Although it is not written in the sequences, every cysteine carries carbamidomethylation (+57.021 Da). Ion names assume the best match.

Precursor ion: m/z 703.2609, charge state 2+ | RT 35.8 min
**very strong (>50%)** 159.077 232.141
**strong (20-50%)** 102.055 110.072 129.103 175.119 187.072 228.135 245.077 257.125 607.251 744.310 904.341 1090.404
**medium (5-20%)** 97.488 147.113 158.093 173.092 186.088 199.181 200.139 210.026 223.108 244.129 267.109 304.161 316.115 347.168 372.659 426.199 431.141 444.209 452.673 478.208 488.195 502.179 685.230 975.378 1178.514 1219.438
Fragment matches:
  102.055 Imm-E
  110.072 Imm-H
  158.093 y1-NH3
  159.077 a2
  175.119 y1
  187.072 b2
  232.141 y2
  245.077 internal-ED
  267.109 internal-HE
  316.115 b3
  347.168 y3
  372.659 y6++
  431.141 b4
  452.673 y7++
  478.208 y4
  488.195 y8++
  502.179 b5
  607.251 y5
  744.310 y6
  904.341 y7
  975.378 y8
  1090.404 y9
  1219.438 y10
Possible peptides: {"DAEDACHEMDGR": "near certain"}
Elemental formula: C52H80N18O24S2 | Calculated monoisotopic mass: 1404.5034 Da | Matched intensity: 69% | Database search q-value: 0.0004

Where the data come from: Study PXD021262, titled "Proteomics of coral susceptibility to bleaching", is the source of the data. The study asks how coral proteomes relate to susceptibility to thermal bleaching. Colonies of Montipora capitata were split in half; one half was heated to 30°C to induce bleaching while the other stayed at ambient 25°C, and samples were taken before bleaching and at time points through recovery. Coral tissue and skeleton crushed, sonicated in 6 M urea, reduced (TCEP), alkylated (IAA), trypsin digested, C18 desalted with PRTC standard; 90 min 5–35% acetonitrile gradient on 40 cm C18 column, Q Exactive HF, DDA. Sample conditions: organism: Montipora capitata; material: coral tissue and skeletal matrix. Peptides were generated by digestion with trypsin. Fragmentation = HCD.